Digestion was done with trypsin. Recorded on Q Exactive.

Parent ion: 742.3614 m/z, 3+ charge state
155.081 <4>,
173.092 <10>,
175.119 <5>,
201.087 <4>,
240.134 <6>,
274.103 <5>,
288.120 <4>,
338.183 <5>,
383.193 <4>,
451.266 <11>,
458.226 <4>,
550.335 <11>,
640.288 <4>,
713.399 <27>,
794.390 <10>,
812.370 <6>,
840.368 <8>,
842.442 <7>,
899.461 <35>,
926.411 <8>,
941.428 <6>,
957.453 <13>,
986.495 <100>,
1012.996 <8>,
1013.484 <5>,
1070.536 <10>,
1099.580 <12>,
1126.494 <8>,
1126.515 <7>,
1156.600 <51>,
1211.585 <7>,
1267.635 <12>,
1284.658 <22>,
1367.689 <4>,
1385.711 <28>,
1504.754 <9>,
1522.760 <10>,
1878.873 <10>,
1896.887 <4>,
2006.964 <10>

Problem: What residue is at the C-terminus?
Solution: Arginine, written R.

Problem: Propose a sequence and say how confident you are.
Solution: AEKENMHTQGISGEYVIYR
Confidence: near certain, 99%

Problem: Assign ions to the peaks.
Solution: 986.50 [y8], 1156.60 [y10], 899.46 [y7], 1385.71 [y12], 713.40 [y5], 1284.66 [y11], 1267.64 [y11-NH3], 1099.58 [y9], 550.34 [y4], 451.27 [y3], 173.09 [a2], 1878.87 [y16-H2O], 1522.76 [y13], 2006.96 [y17-H2O], 1504.75 [y13-H2O], 840.37 [b7], 1126.49 [b10], 1013.00 [y17^2+], 842.44 [y6], 812.37 [a7], 338.18 [y2], 175.12 [y1], 274.10 [internal SGE], 1896.89 [y16], 1367.69 [y12-H2O], 201.09 [b2], 458.23 [b4]

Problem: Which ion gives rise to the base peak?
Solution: The ion at m/z 986.495 is y8, corresponding to the last 8 residues (SGEYVIYR), charge 1+.